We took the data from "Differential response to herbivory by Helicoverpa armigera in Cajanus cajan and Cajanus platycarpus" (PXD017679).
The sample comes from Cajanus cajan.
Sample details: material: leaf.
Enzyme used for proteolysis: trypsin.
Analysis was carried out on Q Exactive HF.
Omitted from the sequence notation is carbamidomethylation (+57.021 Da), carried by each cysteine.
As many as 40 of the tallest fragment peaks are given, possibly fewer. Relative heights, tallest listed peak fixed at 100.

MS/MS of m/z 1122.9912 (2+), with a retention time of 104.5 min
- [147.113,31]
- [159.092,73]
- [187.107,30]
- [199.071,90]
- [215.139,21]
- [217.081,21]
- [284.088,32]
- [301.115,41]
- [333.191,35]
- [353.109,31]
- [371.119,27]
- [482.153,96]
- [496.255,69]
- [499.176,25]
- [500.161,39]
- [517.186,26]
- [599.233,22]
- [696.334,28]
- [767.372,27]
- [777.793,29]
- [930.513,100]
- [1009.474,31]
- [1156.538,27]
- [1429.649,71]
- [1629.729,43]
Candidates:
1) QGDSEVAESWFNQAAEYWK (prob. 0.99)
Theoretical neutral mass: 2243.9760 Da | Mass error: -3.6 ppm | Backbone bonds with an ion: 11 of 18 | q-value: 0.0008 | Organism: Cajanus cajan | Observed mass: 2243.968 Da
Peak identities:
- 199.071: int(SE-H2O)
- 159.092: immonium W
- 1429.649: y11
- 496.255: y3
- 1629.729: y13
- 301.115: b3
- 500.161: b5-NH3
- 333.191: y2
- 284.088: b3-NH3
- 147.113: y1
- 1009.474: y8
- 696.334: y5
- 1156.538: y9
- 767.372: y6
- 371.119: b4-NH3
- 517.186: b5
- 499.176: b5-H2O
- 599.233: b6-NH3
- 217.081: int(SE)